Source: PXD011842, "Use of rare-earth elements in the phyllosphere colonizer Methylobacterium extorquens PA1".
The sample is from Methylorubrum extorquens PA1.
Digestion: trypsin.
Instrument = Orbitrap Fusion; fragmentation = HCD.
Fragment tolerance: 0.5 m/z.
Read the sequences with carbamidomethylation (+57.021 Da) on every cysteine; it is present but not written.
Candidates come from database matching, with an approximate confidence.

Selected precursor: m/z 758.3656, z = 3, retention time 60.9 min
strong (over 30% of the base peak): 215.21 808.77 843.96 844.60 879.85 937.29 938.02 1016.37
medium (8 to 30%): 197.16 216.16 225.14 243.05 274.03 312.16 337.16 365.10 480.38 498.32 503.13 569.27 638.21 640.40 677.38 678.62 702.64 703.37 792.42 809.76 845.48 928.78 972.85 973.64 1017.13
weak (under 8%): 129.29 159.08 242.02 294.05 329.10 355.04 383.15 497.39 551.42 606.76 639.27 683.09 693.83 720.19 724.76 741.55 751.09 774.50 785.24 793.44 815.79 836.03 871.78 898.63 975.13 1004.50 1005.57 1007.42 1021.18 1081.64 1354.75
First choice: ELSADAAVLERNPDDASTWGR (99%)
PTMs: none
Elemental formula: C95H149N29O36
Theoretical neutral mass: 2272.0720 Da
Protein match: Protein translocase subunit SecA (secA, B7KUB4)
Location: 924-944
Order not shown by the fragments: E1-L2, V8-L9, R11-N12, P13-D14, A16-T18, W19-R21
Assigned peaks: {"imm. W": 159.08, "a2": 215.21, "b2-H2O": 225.14, "b2": 243.05, "b3-H2O": 312.16, "b4-H2O": 383.15, "b5-H2O": 498.32, "y9++": 503.13, "b6-H2O or b11-H2O++": 569.27, "y11++": 638.21, "b7-H2O": 640.40, "y6": 677.38, "y12++": 702.64, "b14++": 741.55, "y7-H2O": 774.50, "y7": 792.42, "y7 13C": 793.44, "y14++": 808.77, "y15++": 843.96, "y16++": 879.85, "b18++": 928.78, "y17++": 937.29, "y18++": 972.85, "y9": 1004.50, "y9 13C": 1005.57, "y19++": 1016.37}